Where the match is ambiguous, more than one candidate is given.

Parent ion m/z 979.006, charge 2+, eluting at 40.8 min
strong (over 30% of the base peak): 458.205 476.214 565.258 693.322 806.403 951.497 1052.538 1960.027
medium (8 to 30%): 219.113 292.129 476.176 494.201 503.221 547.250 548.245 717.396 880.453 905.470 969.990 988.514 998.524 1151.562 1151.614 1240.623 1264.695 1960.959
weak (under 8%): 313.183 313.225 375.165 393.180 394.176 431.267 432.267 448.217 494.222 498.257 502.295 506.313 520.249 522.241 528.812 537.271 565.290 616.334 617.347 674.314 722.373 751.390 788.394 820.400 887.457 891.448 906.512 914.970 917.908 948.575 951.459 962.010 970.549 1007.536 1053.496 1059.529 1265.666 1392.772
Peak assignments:
  431.267 y4
  502.295 y5 +A
  616.334 y6 +N
  717.396 y7 +T
  880.453 y8 +Y
  951.497 y9 +A
  1052.538 y10 +T
  1151.614 y11 +V
  1264.695 y12 +L
  1392.772 y13 +Q
  914.970 y17^2
  292.129 b2 +[Carbamidomethyl]-AY
  393.180 b3 +T
  494.222 b4 +T
  565.258 b5 +A
  693.322 b6 +Q
  806.403 b7 +L
  905.470 b8 +V
  1240.623 b11 +TAY
  375.165 b3-H2O
  476.214 b4-H2O
  547.250 b5-H2O
  788.394 b7-H2O
  887.457 b8-H2O
  988.514 b9-H2O
  1059.529 b10-H2O
  537.271 a5
  969.990 p-H2O^2
Ranked matches:
1. [Carbamidomethyl]-AYTTAQLVTAYTNANLGK [probable]
Modifications: carbamidomethylation on the N-terminus; Molecular formula: C86H137N23O29; Calculated mass: 1955.9953 Da; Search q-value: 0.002; Measured neutral mass: 1955.997 Da; Order taken from the database: N15-K18

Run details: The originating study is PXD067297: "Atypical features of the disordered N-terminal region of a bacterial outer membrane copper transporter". Taxon: Caulobacter vibrioides NA1000. The sample was digested using trypsin. MS used: timsTOF Pro.